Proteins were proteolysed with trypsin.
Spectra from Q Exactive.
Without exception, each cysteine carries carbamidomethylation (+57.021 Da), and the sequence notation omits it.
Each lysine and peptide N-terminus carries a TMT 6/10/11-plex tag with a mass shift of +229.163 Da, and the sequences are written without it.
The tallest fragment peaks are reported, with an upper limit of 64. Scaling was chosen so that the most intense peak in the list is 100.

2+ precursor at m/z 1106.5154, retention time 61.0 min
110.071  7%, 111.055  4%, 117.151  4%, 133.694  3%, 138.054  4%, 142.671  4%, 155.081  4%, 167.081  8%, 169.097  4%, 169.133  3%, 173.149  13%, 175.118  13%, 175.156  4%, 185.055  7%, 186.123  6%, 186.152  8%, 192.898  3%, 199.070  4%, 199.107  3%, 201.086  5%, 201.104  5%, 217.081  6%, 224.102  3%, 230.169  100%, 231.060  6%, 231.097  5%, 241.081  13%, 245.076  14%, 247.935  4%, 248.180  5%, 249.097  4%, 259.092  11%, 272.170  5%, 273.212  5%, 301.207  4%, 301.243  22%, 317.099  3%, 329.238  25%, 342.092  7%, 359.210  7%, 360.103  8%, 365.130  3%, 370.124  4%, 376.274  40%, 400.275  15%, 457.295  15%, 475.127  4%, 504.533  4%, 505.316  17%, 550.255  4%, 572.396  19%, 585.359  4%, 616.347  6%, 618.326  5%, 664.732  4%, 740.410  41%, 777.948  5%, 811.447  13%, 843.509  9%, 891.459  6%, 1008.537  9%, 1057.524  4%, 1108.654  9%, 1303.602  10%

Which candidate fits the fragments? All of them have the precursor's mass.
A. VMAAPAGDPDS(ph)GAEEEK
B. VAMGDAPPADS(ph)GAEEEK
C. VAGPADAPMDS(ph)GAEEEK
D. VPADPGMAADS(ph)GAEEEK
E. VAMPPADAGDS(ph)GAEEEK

C, peptide VAGPADAPMDS(ph)GAEEEK.

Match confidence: 99%
Explained peaks:
230.169: tag ion
301.243: a(1)
329.238: b(1)
376.274: y(1)
400.275: b(2)
457.295: b(3)
505.316: y(2)
616.347: y(3)-18
740.410: b(6)
811.447: b(7)
891.459: y(6)
1057.524: precursor-98^2
1303.602: y(10)-98